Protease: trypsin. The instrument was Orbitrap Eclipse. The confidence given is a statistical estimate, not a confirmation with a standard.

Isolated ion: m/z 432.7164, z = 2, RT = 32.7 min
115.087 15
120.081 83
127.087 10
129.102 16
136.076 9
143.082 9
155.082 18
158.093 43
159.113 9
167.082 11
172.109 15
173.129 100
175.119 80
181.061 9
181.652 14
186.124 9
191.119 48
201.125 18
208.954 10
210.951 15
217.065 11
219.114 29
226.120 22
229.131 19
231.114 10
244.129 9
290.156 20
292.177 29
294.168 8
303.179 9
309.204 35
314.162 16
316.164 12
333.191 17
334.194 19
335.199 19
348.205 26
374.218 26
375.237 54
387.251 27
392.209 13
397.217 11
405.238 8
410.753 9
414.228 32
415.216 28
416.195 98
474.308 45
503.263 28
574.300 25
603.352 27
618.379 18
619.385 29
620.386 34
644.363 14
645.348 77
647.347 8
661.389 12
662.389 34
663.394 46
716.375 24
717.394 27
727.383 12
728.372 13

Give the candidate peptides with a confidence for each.
M[Oxidation]NEVSIR
Confidence in the match: secure, 99%
Close rivals: none found

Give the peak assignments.
158.093 [y1-NH3], 175.119 [y1], 375.237 [y3], 474.308 [y4], 603.352 [y5], 717.394 [y6]
Likely also present: FAAAEAAGR, charge 2, m/z 432.22; its peaks: 219.114 [b2], 303.179 [y3], 374.218 [y4], 503.263 [y5], 574.300 [y6], 716.375 [y8]